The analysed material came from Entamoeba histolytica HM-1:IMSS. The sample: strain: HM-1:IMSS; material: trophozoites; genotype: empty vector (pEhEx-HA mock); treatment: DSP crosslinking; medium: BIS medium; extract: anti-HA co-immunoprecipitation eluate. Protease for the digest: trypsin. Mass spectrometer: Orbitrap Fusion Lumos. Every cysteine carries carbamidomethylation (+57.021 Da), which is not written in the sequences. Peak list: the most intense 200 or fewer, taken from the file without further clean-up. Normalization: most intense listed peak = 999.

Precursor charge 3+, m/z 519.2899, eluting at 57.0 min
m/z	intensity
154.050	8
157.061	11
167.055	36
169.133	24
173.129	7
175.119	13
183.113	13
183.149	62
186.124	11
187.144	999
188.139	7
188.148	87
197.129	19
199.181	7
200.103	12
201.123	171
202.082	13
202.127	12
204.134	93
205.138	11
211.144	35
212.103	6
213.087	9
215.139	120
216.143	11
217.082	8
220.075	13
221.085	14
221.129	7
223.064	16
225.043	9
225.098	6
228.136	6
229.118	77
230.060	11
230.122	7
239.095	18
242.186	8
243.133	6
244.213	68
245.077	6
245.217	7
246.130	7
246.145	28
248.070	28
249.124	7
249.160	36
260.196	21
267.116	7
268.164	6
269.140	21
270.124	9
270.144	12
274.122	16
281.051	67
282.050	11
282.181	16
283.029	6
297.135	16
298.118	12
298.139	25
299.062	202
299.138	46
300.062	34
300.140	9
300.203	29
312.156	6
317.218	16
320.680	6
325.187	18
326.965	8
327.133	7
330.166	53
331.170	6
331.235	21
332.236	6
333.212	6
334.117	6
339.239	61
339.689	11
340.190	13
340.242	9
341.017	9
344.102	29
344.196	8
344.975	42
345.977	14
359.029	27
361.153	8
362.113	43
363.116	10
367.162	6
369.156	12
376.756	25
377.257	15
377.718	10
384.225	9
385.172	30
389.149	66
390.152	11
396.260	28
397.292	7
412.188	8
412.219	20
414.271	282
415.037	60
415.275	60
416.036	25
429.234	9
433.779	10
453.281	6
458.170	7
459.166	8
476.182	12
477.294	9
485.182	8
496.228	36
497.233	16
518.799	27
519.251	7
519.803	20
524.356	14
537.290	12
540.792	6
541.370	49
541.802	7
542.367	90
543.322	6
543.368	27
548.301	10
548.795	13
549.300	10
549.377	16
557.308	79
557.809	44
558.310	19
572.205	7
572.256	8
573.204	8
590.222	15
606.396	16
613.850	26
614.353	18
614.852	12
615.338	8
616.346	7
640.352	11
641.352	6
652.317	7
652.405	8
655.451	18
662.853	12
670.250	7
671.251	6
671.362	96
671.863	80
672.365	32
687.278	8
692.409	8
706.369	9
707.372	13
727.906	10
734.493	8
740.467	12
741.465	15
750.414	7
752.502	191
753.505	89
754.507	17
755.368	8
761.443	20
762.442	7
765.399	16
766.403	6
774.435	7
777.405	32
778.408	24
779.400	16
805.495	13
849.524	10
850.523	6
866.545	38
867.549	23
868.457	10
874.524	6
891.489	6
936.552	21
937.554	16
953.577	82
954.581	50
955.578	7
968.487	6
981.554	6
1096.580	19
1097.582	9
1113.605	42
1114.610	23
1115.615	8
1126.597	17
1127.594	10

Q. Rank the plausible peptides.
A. TIDLCSNPIKPLGK
Match probability: 0.99
Lower-ranked matches: none

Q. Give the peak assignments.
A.
m/z 187.14: a2
m/z 414.27: y4
m/z 752.50: y7
m/z 201.12: internal ID-CO
m/z 215.14: b2
m/z 671.36: y12²⁺
m/z 204.13: y2
m/z 542.37: y5
m/z 753.51: y7 13C
m/z 188.15: a2 13C
m/z 953.58: y9
m/z 671.86: y12²⁺ 13C
m/z 557.31: y10²⁺
m/z 229.12: internal ID
m/z 389.15: internal DLC
m/z 183.15: internal PI-CO
m/z 339.24: internal PIK
m/z 415.28: y4 13C
m/z 330.17: b3
m/z 954.58: y9 13C
m/z 557.81: y10²⁺ 13C
m/z 362.11: internal CSN
m/z 1113.61: y10
m/z 866.55: y8
m/z 211.14: internal PI
m/z 672.37: y12²⁺ 13C2
m/z 344.10: internal CSN-H2O
m/z 248.07: internal CS
m/z 396.26: y4-H2O
m/z 543.37: y5 13C
m/z 613.85: y11²⁺
m/z 376.76: y7²⁺
m/z 867.55: y8 13C
m/z 1114.61: y10 13C
m/z 936.55: y9-NH3
m/z 412.22: internal SNPI
m/z 197.13: b2-H2O
m/z 1096.58: y10-NH3
m/z 558.31: y10²⁺ 13C2
m/z 614.35: y11²⁺ 13C
m/z 325.19: internal NPI
m/z 655.45: y6
m/z 754.51: y7 13C2
m/z 606.40: internal PIKPLG
m/z 549.38: internal PIKPL
m/z 274.12: internal LC
m/z 317.22: y3
m/z 937.55: y9-NH3 13C
m/z 377.26: y7²⁺ 13C
m/z 548.80: y10-NH3²⁺
m/z 202.08: internal SN
m/z 220.08: internal CS-CO
m/z 202.13: internal ID-CO 13C
m/z 476.18: internal DLCS
m/z 614.85: y11²⁺ 13C2
m/z 662.85: y12-NH3²⁺
m/z 230.06: internal CS-H2O
m/z 216.14: b2 13C
m/z 205.14: y2 13C
m/z 390.15: internal DLC 13C
m/z 186.12: y2-H2O
m/z 363.12: internal CSN 13C
m/z 433.78: y8²⁺
m/z 849.52: y8-NH3
m/z 548.30: y10-H2O²⁺
m/z 549.30: y10-NH3²⁺ 13C
m/z 727.91: y13²⁺
m/z 340.24: internal PIK 13C
m/z 477.29: y9²⁺
m/z 1097.58: y10-NH3 13C
m/z 242.19: internal IK
m/z 459.17: internal CSNP
m/z 1115.62: y10 13C2
m/z 361.15: internal LCS
m/z 230.12: internal ID 13C
m/z 955.58: y9 13C2
m/z 850.52: y8-NH3 13C
m/z 212.10: internal NP
m/z 453.28: internal NPIK
m/z 268.16: internal PLG
m/z 331.17: b3 13C
m/z 312.16: b3-H2O

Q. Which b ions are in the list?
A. b2 and b3.

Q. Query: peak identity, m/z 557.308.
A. Assignment for m/z 557.308: y10²⁺, i.e. the last 10 residues (CSNPIKPLGK), charge 2+.